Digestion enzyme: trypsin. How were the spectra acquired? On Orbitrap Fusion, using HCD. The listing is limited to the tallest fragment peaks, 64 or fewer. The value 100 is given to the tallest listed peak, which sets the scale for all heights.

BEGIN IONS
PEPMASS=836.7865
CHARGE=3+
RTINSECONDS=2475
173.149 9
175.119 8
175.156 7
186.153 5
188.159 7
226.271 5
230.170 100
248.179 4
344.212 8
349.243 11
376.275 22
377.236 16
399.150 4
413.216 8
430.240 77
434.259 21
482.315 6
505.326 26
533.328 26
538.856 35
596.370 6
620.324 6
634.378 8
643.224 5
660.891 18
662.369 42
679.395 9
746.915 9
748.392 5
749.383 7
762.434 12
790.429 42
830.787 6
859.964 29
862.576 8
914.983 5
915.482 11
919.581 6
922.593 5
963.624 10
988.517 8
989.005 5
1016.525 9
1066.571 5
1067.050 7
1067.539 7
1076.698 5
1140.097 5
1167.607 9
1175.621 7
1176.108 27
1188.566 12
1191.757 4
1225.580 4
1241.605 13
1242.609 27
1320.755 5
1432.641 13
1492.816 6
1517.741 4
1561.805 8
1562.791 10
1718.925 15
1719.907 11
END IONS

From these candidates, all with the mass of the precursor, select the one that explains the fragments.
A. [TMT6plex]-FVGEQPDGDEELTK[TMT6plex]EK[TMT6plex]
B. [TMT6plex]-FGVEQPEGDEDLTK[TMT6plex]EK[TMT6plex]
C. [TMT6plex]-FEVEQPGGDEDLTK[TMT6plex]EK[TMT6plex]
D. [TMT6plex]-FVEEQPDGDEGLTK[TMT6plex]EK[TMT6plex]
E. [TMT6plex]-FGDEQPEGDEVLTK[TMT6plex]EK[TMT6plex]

(B)

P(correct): 0.99
Assigned peaks: 230.170 [tag ion], 349.243 [a1], 376.275 [y1], 377.236 [b1], 399.150 [PEGD internal], 434.259 [b2], 482.315 [y4^2+], 533.328 [b3], 538.856 [y5^2+], 596.370 [y6^2+], 634.378 [a4], 643.224 [PEGDED internal], 660.891 [y7^2+], 662.369 [b4], 746.915 [y9^2+], 762.434 [a5], 790.429 [b5], 830.787 [prec-H2O^3+], 859.964 [y11^2+], 862.576 [y3], 914.983 [y12-H2O^2+], 915.482 [y12-NH3^2+], 963.624 [y4], 988.517 [y13^2+], 1016.525 [b7], 1067.050 [b15^2+], 1076.698 [y5], 1188.566 [b9], 1432.641 [b11], 1492.816 [y9], 1718.925 [y11]